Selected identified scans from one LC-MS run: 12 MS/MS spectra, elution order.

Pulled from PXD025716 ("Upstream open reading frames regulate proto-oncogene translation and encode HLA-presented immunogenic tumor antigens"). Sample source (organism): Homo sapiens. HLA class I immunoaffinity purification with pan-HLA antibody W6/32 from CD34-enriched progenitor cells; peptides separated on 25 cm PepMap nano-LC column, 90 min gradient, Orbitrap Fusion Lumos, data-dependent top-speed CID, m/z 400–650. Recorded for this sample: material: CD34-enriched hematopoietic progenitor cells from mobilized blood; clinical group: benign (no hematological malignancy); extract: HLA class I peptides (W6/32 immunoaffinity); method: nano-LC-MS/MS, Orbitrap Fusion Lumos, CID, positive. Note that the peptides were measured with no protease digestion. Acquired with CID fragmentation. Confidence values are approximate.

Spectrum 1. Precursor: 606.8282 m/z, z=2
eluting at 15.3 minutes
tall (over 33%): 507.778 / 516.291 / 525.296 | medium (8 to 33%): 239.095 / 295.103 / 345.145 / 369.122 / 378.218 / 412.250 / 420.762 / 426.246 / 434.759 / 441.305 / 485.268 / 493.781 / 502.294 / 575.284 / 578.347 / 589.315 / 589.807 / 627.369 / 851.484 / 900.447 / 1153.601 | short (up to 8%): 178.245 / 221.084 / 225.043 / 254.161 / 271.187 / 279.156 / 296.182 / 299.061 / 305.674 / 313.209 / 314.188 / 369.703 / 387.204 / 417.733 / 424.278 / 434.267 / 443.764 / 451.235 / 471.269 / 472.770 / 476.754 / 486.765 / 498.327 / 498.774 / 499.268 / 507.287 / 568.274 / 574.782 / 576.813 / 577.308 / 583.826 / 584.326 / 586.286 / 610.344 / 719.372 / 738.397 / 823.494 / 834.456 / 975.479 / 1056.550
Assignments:
b8 2+ 516.291
b8-NH3 2+ 507.778
y7 900.447
b7 2+ 434.759
b7-NH3 851.484
b6 2+ 378.218
b7-NH3 2+ 426.246
y2 345.145
b3 441.305
b5 627.369
b5 2+ 314.188
b6-NH3 2+ 369.703
b6-NH3 738.397
b5-NH3 610.344
y4-H2O 568.274
b2 313.209
b4 498.327
y8 1056.550
b2-NH3 296.182
b5-NH3 2+ 305.674
internal-RKGE 471.269
b3-NH3 424.278
y4 586.286
b8-H2O 2+ 507.287
Candidates, best first:
  RRKGEQIYY: 0.99
Share of listed intensity explained: 37% | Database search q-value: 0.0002 | Observed mass: 1211.642 Da

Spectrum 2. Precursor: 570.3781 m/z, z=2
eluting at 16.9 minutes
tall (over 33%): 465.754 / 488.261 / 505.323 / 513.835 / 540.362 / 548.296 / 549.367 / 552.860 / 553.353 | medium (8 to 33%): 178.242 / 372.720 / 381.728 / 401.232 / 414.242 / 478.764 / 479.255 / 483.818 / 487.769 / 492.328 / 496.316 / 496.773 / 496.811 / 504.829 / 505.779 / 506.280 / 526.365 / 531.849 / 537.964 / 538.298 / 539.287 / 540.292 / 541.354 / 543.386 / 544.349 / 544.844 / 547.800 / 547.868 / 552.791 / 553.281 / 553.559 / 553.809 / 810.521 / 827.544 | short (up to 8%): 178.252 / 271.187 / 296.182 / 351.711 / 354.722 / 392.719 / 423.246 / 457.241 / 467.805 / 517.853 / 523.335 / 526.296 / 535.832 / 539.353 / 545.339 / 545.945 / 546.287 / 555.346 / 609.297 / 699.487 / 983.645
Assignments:
y8 2+ 492.328
y7 827.544
b8 2+ 504.829
b8-NH3 2+ 496.316
y5 543.386
y8-NH3 2+ 483.818
y7-NH3 810.521
y5-NH3 526.365
y6 699.487
y8 983.645
b7-NH3 2+ 467.805
b2-NH3 296.182
b5-NH3 2+ 354.722
Candidates, best first:
  RRQRKLLGL: 0.90
Share of listed intensity explained: 13% | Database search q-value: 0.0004 | Observed mass: 1138.742 Da

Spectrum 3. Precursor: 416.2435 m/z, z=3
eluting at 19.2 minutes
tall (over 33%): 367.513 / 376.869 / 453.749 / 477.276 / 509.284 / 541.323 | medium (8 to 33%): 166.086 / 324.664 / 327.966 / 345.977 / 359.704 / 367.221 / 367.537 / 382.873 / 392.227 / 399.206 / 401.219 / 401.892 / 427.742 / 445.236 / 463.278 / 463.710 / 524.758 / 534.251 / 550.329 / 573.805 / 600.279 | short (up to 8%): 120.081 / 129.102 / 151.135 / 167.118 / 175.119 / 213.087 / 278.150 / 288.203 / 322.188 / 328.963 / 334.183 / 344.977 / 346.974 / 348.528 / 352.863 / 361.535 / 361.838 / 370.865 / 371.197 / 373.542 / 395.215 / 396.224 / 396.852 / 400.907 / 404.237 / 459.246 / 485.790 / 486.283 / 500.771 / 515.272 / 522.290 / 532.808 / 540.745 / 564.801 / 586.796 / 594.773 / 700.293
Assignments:
b8 2+ 541.323
b7 2+ 477.276
y1 166.086
b6 2+ 427.742
b8-NH3 2+ 532.808
immonium F 120.081
y7-NH3 2+ 459.246
Candidates, best first:
  RRLHQYVKF: 0.85
Share of listed intensity explained: 18% | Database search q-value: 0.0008 | Observed mass: 1245.709 Da

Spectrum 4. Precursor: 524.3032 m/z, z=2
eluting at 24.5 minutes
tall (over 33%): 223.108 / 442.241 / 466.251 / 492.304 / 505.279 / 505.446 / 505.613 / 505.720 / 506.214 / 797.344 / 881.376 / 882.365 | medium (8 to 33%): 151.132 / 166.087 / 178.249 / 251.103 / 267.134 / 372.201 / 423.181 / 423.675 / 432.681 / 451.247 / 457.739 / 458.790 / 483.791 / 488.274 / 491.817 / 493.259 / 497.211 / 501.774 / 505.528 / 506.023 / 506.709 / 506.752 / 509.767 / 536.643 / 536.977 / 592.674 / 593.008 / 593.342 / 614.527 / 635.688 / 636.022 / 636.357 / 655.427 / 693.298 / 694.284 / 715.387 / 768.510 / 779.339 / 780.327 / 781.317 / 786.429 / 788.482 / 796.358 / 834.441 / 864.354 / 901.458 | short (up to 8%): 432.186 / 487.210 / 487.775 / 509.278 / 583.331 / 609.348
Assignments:
precursor-CH4SO 2+ 492.304
b7 768.510
b6 655.427
Candidates, best first:
  GRITKVLNM(+15.99): 0.85
Share of listed intensity explained: 8% | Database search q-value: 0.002 | Observed mass: 1046.592 Da
Another precursor seems to contribute: SYNRGDSTF, 2+, precursor 523.73. Ions: y1 166.087, b2 251.103, y2 267.134, b6 693.298, b7 780.327, y7 796.358, b8 881.376

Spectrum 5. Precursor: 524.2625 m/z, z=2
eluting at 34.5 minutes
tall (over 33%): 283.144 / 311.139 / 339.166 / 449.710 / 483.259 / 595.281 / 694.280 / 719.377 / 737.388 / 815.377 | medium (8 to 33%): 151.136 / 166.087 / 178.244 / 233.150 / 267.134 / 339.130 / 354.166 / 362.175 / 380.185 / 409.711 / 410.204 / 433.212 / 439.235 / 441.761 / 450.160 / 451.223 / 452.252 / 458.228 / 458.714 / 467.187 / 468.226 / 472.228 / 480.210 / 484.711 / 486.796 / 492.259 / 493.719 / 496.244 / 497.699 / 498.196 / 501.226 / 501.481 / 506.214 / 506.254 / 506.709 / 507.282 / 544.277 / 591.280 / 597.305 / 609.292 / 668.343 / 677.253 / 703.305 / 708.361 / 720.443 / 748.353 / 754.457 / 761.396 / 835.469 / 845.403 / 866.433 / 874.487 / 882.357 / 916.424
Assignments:
y7 737.388
a2 283.144
b7 815.377
y7-H2O 719.377
b8-H2O 2+ 449.710
b2 311.139
b6 668.343
b5 597.305
y2 233.150
b8 2+ 458.714
b8 916.424
y4-H2O 433.212
y6 609.292
y3-H2O 362.175
y6-H2O 591.280
b3 439.235
y4 451.223
y3 380.185
Candidates, best first:
  YFKSAAM(+15.99)TL: 0.99
Share of listed intensity explained: 45% | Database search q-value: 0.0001 | Observed mass: 1046.510 Da

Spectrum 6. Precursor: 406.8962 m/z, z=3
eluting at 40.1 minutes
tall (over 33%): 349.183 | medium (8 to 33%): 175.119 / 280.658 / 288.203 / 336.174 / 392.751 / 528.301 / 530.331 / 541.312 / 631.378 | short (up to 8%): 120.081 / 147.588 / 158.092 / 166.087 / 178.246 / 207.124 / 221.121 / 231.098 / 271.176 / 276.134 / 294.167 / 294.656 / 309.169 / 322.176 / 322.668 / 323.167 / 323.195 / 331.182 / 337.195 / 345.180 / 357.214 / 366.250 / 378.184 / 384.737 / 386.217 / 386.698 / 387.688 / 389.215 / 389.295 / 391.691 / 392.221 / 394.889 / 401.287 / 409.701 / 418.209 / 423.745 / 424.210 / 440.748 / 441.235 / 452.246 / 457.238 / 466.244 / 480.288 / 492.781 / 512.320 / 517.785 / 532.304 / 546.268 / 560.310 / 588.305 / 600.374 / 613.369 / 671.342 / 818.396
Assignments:
y4 530.331
b5-H2O 2+ 336.174
y1 175.119
y2 288.203
y8 2+ 541.312
y5 631.378
b4 588.305
b5 2+ 345.180
b7 2+ 466.244
b4 2+ 294.656
b2 294.167
y4-H2O 512.320
immonium F 120.081
b6 818.396
b5-H2O 671.342
b6 2+ 409.701
y3 401.287
y8-H2O 2+ 532.304
y2-NH3 271.176
b3 441.235
b7-H2O 2+ 457.238
b2 2+ 147.588
y1-NH3 158.092
y5-H2O 613.369
a4 560.310
b3-NH3 424.210
b3 2+ 221.121
Candidates, best first:
  HRFFTEILR: 0.99
Share of listed intensity explained: 38% | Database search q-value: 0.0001 | Observed mass: 1217.667 Da

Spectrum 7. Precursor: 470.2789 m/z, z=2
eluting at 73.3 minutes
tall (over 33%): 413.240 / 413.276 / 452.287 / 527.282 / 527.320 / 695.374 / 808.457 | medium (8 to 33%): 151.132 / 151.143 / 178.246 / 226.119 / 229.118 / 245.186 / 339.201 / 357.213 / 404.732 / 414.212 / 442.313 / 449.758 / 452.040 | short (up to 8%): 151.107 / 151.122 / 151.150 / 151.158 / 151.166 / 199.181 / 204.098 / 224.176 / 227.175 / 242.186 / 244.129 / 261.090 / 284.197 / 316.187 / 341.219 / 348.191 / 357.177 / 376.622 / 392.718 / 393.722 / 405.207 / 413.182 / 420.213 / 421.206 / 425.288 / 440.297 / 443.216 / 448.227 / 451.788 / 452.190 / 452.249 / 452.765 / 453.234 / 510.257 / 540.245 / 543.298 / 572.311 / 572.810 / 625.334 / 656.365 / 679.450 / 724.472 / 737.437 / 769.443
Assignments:
b8 808.457
y4 413.276
b5 527.282
y5 527.320
b4 413.240
b7 695.374
y2 245.186
y6 656.365
b3 284.197
y2-H2O 227.175
internal-IEN 357.177
b5-NH3 510.257
y7 769.443
Candidates, best first:
  GLIENPALL: 0.99
Share of listed intensity explained: 50% | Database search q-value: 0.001 | Observed mass: 938.543 Da

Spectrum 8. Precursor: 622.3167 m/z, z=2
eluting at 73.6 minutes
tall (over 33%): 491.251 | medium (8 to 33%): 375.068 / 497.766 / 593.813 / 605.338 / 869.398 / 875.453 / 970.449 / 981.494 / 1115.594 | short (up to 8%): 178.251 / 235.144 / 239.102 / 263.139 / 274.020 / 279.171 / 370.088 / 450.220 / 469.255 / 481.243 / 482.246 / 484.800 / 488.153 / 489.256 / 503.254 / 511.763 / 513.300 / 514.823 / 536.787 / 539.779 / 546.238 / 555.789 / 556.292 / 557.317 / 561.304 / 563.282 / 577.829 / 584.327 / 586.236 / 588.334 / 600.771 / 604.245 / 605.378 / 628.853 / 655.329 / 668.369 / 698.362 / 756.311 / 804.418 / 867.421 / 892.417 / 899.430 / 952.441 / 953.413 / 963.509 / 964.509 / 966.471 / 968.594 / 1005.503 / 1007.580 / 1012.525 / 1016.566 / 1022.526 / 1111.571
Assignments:
y7 2+ 491.251
y7 981.494
y7-H2O 2+ 482.246
b8 2+ 539.779
y5 698.362
b2 263.139
a2 235.144
y6-NH3 867.421
y3 469.255
Candidates, best first:
  VYPWTQRFF: 0.95
Share of listed intensity explained: 37% | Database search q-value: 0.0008 | Observed mass: 1242.619 Da

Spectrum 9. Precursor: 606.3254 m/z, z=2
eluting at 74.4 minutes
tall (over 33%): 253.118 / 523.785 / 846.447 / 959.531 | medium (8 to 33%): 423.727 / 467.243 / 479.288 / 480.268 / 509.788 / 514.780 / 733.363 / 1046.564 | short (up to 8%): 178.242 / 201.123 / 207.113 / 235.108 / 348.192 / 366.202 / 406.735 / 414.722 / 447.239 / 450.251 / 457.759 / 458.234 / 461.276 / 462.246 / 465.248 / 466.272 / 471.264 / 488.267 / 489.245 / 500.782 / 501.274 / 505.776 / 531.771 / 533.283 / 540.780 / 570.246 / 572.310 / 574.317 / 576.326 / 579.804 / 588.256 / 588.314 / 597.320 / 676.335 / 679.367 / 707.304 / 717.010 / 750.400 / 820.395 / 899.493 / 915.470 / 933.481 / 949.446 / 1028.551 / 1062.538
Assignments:
b9 959.531
b10 2+ 523.785
b8 846.447
y2 253.118
b9 2+ 480.268
b10-H2O 2+ 514.780
b7 733.363
b10 1046.564
b8 2+ 423.727
y4 479.288
y3 366.202
b5 533.283
b9-H2O 2+ 471.264
y3-H2O 348.192
y4-H2O 461.276
y2-H2O 235.108
y6 679.367
b4 462.246
b10-H2O 1028.551
precursor-H2O 2+ 597.320
internal-LS 201.123
y7 750.400
b8-H2O 2+ 414.722
Candidates, best first:
  GRFTAAELLSF: 0.99
Share of listed intensity explained: 80% | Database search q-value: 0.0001 | Observed mass: 1210.636 Da

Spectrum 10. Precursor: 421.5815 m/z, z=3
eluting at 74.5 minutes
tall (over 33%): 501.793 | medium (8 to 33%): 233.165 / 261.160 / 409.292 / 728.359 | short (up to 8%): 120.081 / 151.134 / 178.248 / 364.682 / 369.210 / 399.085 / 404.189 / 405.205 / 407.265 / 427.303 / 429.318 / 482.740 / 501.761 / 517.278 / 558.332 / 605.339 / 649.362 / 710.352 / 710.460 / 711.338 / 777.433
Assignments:
y8 2+ 501.793
a2 233.165
b2 261.160
immonium F 120.081
y9 2+ 558.332
y6 777.433
y4 517.278
Candidates, best first:
  FIPKFITHLF: 0.90
Share of listed intensity explained: 74% | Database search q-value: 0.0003 | Observed mass: 1261.723 Da

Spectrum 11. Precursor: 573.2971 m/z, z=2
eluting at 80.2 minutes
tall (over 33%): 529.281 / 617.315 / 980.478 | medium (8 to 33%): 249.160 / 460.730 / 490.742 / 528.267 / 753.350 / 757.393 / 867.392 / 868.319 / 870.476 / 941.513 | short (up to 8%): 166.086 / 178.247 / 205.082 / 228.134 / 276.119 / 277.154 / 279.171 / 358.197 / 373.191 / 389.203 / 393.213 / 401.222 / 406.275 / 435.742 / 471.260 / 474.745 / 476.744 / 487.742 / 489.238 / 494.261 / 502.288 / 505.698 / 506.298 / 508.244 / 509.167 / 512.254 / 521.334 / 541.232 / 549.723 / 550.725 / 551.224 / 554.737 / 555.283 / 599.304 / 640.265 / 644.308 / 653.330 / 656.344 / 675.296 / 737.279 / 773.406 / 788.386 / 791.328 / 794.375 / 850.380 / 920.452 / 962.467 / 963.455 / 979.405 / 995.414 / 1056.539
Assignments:
b5 529.281
y6 617.315
b9 941.513
b8 870.476
b7 757.393
y4 389.203
y2 205.082
y3 276.119
b5-NH3 512.254
y5 502.288
b6 644.308
y8 773.406
b10 1056.539
b3 373.191
y6-H2O 599.304
Candidates, best first:
  MLQGVDLLADA: 0.99
Share of listed intensity explained: 51% | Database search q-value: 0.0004 | Observed mass: 1144.580 Da
Another precursor seems to contribute: IYM(+15.99)DTLNIF, 2+, precursor 573.28. Ions: y1 166.086, b2 277.154, y2 279.171, y3 393.213, y4 506.298, b5 640.265, b6 753.350, b7 867.392, b8 980.478

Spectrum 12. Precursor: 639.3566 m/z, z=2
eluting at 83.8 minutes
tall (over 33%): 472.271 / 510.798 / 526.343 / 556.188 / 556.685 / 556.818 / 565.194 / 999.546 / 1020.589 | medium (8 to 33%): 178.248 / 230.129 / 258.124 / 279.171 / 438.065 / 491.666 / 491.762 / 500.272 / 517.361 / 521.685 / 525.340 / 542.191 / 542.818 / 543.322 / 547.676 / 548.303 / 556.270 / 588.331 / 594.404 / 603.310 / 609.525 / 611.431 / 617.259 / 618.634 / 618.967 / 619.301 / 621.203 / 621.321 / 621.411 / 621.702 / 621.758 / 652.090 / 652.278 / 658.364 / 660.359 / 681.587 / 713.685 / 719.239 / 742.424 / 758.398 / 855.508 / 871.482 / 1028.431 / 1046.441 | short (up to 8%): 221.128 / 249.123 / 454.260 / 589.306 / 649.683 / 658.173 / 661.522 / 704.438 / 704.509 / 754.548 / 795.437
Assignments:
b9 2+ 556.818
y8 1020.589
y8 2+ 510.798
b8 999.546
b9-NH3 2+ 548.303
b2 258.124
y2 279.171
b8 2+ 500.272
internal-PKFQLQ 742.424
b6 758.398
b7 871.482
a2 230.129
b8-NH3 2+ 491.762
y6 795.437
Candidates, best first:
  WAPKFQLQLF: 0.99
Share of listed intensity explained: 36% | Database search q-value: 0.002 | Observed mass: 1276.699 Da